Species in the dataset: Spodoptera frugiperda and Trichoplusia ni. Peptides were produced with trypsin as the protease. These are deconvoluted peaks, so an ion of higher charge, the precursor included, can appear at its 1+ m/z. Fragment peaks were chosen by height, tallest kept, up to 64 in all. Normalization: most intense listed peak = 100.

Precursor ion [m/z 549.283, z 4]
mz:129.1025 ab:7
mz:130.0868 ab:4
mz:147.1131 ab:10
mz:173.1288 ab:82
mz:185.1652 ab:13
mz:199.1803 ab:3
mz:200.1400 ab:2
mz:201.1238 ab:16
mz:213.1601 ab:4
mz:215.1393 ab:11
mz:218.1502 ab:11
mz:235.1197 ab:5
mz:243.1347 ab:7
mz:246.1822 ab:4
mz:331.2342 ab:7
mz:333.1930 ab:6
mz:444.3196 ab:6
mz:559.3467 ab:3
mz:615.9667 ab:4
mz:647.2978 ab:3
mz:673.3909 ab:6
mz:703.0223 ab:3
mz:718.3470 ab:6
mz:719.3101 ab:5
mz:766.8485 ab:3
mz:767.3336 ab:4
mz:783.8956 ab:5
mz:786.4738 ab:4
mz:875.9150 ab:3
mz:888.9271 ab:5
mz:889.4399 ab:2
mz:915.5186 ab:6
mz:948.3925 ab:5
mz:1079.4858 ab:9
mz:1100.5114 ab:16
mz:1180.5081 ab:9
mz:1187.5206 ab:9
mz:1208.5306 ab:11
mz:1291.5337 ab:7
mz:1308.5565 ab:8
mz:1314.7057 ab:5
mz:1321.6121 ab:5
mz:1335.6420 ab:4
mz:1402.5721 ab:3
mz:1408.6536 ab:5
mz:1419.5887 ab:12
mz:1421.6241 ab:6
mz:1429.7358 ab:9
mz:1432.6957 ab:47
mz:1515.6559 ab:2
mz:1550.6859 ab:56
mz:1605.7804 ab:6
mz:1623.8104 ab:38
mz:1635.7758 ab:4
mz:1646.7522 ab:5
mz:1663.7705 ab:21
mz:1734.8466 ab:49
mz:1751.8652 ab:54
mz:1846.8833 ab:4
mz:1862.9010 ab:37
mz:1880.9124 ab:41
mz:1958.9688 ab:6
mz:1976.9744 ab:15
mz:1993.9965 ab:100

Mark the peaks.
| m/z | ion |
|---|---|
| 147.1131 | y1 |
| 218.1502 | y2 |
| 331.2342 | y3 |
| 444.3196 | y4 |
| 559.3467 | y5 |
| 673.3909 | y6 |
| 786.4738 | y7 |
| 915.5186 | y8 |
| 1314.7057 | y11 |
| 1429.7358 | y12 |
| 783.8956 | y13++ |
| 1623.8104 | y14 |
| 1751.8652 | y15 |
| 1880.9124 | y16 |
| 1993.9965 | y17 |
| 201.1238 | b2 |
| 1408.6536 | b12 |
| 1635.7758 | b14 |
| 1976.9744 | b17 |
| 129.1025 | y1-H2O |
| 130.0868 | y1-NH3 |
| 200.1400 | y2-H2O |
| 1734.8466 | y15-NH3 |
| 1862.9010 | y16-H2O |
| 1958.9688 | b17-H2O |
| 173.1288 | a2 |
| 215.1393 | internal LE-CO |
| 243.1347 | internal LE |

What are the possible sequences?
SLLEQGHDRQDELNDLLAK
Conf.: near certain

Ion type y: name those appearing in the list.
y1, y2, y3, y4, y5, y6, y7, y8, y11, y12, y13, y14, y15, y16 and y17.

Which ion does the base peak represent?
mz=1993.9965; ion=y17; description=the last 17 residues (LEQGHDRQDELNDLLAK), charge 1+

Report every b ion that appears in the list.
b2, b12, b14 and b17.

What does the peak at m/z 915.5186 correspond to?
At m/z 915.5186: y8, corresponding to the last 8 residues (ELNDLLAK), charge 1+.